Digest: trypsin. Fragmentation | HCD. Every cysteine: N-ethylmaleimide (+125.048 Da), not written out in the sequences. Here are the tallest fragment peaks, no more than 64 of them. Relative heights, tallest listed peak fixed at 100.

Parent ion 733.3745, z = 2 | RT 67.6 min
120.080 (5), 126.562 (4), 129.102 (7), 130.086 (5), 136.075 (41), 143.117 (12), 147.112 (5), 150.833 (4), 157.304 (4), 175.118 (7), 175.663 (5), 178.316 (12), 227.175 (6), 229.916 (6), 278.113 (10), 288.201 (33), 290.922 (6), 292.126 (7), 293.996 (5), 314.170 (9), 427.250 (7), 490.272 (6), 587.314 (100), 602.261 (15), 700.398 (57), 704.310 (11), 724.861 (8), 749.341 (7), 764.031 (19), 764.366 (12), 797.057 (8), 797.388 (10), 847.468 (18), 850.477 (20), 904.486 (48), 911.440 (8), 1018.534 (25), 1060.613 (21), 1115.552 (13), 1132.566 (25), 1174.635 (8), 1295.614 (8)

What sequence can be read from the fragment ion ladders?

The 2+ precursor ion, m/z 733.3745, has neutral mass 1464.734 Da.

Series: y; read from: C-terminus; start: water plus a proton (19.018):
y1 175.118: +156.100 = R
y2 288.201: +113.083 = L/I
y 587.314: +299.113 = a gap, perhaps A + C(+125.05)
y 700.398: +113.084 = L/I
y 847.468: +147.070 = F
y 904.486: +57.018 = G
y 1018.534: +114.048 = N
y 1132.566: +114.032 = N
y 1295.614: +163.048 = Y
Mass difference, last y ion to MH+: 170.13 = residues not identified by this step

From these steps alone: <gap 170.13>YNNGFL<gap 299.113>LR. Mass does not tell L from I, so L stands for either.

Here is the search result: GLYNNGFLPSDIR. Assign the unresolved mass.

The gap of 170.13 is GL, calculated 170.106.
The gap of 299.113 is PSD, calculated 299.112.
Whole peptide: calculated 1464.736 Da, measured 1464.734.

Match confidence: secure
Matched peaks: 587.314 -> y5; 700.398 -> y6; 904.486 -> y8; 136.075 -> imm(Y); 288.201 -> y2; 1132.566 -> y10; 1018.534 -> y9; 847.468 -> y7; 602.261 -> b6-NH3; 1115.552 -> y10-NH3; 143.117 -> a2; 278.113 -> int. YN; 724.861 -> parent-NH3²⁺; 1295.614 -> y11; 175.118 -> y1; 120.080 -> imm(F)